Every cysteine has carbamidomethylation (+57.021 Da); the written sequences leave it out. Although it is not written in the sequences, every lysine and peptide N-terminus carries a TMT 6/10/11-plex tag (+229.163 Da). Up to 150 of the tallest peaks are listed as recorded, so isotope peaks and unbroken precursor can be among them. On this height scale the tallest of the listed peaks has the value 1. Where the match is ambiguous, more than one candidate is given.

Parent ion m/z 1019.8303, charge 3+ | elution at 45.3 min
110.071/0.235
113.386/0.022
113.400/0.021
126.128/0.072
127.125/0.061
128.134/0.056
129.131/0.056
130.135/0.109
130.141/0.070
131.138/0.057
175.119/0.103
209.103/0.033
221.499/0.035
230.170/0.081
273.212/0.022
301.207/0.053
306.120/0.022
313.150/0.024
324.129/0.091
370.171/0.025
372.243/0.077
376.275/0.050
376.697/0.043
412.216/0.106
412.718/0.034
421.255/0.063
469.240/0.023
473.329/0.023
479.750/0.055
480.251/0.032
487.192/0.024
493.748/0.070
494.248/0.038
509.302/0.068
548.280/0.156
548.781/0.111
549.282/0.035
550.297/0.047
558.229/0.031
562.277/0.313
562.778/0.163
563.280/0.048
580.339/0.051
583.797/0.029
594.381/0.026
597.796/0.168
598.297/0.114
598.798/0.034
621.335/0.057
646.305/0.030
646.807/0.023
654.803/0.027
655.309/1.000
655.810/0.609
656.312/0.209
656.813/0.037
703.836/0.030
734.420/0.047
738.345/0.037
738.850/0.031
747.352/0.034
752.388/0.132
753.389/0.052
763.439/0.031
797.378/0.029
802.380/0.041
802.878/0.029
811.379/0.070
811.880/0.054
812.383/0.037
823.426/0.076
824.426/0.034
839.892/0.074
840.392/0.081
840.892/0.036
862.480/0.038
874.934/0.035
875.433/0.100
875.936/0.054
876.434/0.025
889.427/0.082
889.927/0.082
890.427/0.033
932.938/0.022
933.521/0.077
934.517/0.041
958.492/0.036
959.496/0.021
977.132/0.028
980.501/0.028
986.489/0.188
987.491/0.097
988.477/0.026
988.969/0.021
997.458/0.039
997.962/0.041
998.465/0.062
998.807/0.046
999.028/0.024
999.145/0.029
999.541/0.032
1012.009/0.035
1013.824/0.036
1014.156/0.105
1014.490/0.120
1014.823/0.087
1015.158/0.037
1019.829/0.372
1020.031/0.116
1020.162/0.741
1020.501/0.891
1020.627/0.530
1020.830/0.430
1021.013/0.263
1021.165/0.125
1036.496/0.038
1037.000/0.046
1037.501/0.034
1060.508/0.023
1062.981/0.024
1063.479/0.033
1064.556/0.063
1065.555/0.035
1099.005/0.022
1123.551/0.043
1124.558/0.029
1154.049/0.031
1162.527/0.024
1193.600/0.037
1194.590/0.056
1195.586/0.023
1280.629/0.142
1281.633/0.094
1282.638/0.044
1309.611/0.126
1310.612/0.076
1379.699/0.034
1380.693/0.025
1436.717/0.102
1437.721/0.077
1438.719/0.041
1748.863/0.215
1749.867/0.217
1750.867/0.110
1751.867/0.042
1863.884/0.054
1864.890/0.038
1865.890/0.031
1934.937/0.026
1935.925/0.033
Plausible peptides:
- AAHAGDAYHADPSQGVSEMAQLAEFVR (prob. 0.99)
Elemental formula: C129[13C]4H202N37[15N]O43S; Calculated monoisotopic mass: 3056.4613 Da; Bond coverage: 24 of 26; Precursor neutral mass: 3056.469 Da; Specificity: one end was not made by the enzyme; Order not shown by the fragments: G5-D6, F25-V26
What each peak is:
immonium H 110.071
reporter 126.128
reporter 127.125
reporter 128.134
reporter 129.131
reporter 130.135
reporter 130.141
reporter 131.138
y1 175.119
internal-AH 209.103
cleaved tag 230.170
a1 273.212
b1 301.207
internal-PSQ 313.150
internal-HAD 324.129
internal-PSQG 370.171
b2 372.243
b6++ 376.697
b7++ 412.216
b7++ iso1 412.718
y3 421.255
internal-PSQGV 469.240
internal-DAYH 487.192
b8++ 493.748
b8++ iso1 494.248
b3 509.302
y4 550.297
b9++ 562.277
b9++ iso1 562.778
b9++ iso2 563.280
b4 580.339
b10++ 597.796
b10++ iso1 598.297
b10++ iso2 598.798
y5 621.335
b11-H2O++ 646.305
b11-H2O++ iso1 646.807
b11++ 655.309
b11++ iso1 655.810
b11++ iso2 656.312
b11++ iso3 656.813
b12++ 703.836
y6 734.420
b13-H2O++ 738.345
b13-H2O++ iso1 738.850
b13++ 747.352
b6 752.388
b6 iso1 753.389
b14-H2O++ 802.380
b14-H2O++ iso1 802.878
b14++ 811.379
b14++ iso1 811.880
b14++ iso2 812.383
b7 823.426
b7 iso1 824.426
b15++ 839.892
b15++ iso1 840.392
b15++ iso2 840.892
y7 862.480
y16++ 874.934
b16++ 889.427
b16++ iso1 889.927
b16++ iso2 890.427
b17++ 932.938
y8 933.521
y8 iso1 934.517
a8 958.492
a8 iso1 959.496
b8 986.489
b8 iso1 987.491
b18++ 997.458
b18++ iso1 997.962
b18++ iso2 998.465
precursor-H2O+++ 1013.824
precursor-NH3+++ 1014.156
precursor-NH3+++ iso1 1014.490
precursor-NH3+++ iso2 1014.823
precursor-NH3+++ iso3 1015.158
precursor+++ 1019.829
precursor+++ iso1 1020.162
precursor+++ iso2 1020.501
precursor+++ iso3 1020.830
y19++ 1036.496
y19++ iso1 1037.000
y19++ iso2 1037.501
b19++ 1062.981
b19++ iso1 1063.479
y9 1064.556
y9 iso1 1065.555
b9 1123.551
b9 iso1 1124.558
b21++ 1162.527
y10 1193.600
b10 1194.590
b10 iso1 1195.586
y11 1280.629
y11 iso1 1281.633
y11 iso2 1282.638
b11 1309.611
b11 iso1 1310.612
y12 1379.699
y12 iso1 1380.693
y13 1436.717
y13 iso1 1437.721
y13 iso2 1438.719
y16 1748.863
y16 iso1 1749.867
y16 iso2 1750.867
y16 iso3 1751.867
y17 1863.884
y17 iso1 1864.890
y17 iso2 1865.890
y18 1934.937
y18 iso1 1935.925

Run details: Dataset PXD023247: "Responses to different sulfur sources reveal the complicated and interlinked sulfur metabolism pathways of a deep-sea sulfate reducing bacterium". Origin (species): Oceanidesulfovibrio marinus. Conditions of this sample: run type: fraction series; strain: CS1; material: cells. Digest: trypsin. Acquisition: HCD on Q Exactive Plus.